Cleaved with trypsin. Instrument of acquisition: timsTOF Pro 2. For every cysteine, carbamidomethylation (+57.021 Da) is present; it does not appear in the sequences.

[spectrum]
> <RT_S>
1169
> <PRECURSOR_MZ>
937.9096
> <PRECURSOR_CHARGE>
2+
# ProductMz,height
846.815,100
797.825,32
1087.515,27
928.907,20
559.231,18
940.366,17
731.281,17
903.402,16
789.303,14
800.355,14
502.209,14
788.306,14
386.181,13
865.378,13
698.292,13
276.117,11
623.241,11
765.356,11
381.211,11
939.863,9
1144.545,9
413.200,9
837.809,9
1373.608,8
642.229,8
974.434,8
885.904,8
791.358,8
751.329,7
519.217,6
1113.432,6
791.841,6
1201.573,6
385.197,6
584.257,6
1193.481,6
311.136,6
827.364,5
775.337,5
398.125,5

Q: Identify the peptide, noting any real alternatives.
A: KPCPYEQALGGDGPEEQ
Reliability: 99%

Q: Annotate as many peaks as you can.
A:
276.117  y2
386.181  b3
502.209  y4
559.231  y5
731.281  y7
775.337  b6
788.306  y8
789.303  y8 13C
791.358  b15-H2O++
791.841  b15-NH3++
800.355  b15++
903.402  b7
928.907  precursor-H2O++
974.434  b8
1087.515  b9
1144.545  b10
1201.573  b11
1373.608  b13

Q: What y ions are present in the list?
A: y2, y4, y5, y7 and y8.

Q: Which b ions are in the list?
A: b3, b6, b7, b8, b9, b10, b11, b13 and b15.

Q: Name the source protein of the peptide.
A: Protein unc-93 homolog B1 (Unc93b1, Q8VCW4), residues 582 to 598.

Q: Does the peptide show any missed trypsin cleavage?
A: No site was missed.